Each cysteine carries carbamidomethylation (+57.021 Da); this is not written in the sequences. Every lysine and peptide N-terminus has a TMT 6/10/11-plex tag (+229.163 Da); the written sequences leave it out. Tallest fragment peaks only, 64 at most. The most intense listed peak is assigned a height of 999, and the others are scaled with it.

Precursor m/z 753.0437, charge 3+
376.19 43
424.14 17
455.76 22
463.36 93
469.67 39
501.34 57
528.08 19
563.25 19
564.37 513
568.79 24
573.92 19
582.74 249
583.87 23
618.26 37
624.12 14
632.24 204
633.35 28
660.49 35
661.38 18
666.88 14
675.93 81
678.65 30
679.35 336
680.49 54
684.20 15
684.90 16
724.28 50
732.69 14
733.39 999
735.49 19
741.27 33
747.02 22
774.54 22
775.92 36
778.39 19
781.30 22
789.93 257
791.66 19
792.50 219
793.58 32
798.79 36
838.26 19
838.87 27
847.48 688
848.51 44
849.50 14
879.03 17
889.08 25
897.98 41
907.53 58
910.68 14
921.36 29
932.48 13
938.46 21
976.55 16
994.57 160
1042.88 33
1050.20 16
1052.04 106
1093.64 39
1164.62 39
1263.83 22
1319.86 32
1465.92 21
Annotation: 376.19: y1; 463.36: y2; 564.37: y3; 679.35: y4; 792.50: y5; 907.53: y6; 994.57: y7; 1093.64: y8; 1319.86: y10; 660.49: y10++; 501.34: b2; 938.46: b5; 469.67: b5++; 1164.62: b7; 582.74: b7++; 632.24: b8++; 675.93: b9++; 733.39: b10++; 789.93: b11++; 847.48: b12++; 897.98: b13++; 774.54: y5-H2O; 921.36: b5-NH3; 889.08: b13-H2O++; 680.49: y4 isotope; 793.58: y5 isotope
Peptide call: RDNYCPEVSDIN[Deamidated]TSK
Assignment confidence: confident
Not ruled out: -
Mods: deamidation on N12 | Formula: C89[13C]8H155N23[15N]2O34S | Calculated mass: 2256.1098 Da | Explained intensity: 82% | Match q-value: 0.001 | Protein: 40S ribosomal protein S17-B (PAPYR_7054, A0ABQ8UDV4) | Position in protein: 283-297 | Observed mass: 2256.109 Da | Residues whose order the peaks leave open: R1-D2, N3-C5, P6-E7

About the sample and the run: Sample species: Paratrimastix pyriformis. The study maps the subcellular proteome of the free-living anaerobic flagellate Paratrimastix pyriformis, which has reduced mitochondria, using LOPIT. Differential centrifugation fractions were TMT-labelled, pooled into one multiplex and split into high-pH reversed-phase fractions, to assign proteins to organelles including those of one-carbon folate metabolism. For digestion, trypsin was used. Precursors were fragmented using CID; instrument: Orbitrap Fusion. MS2 resolution: low (0.5 m/z tolerance).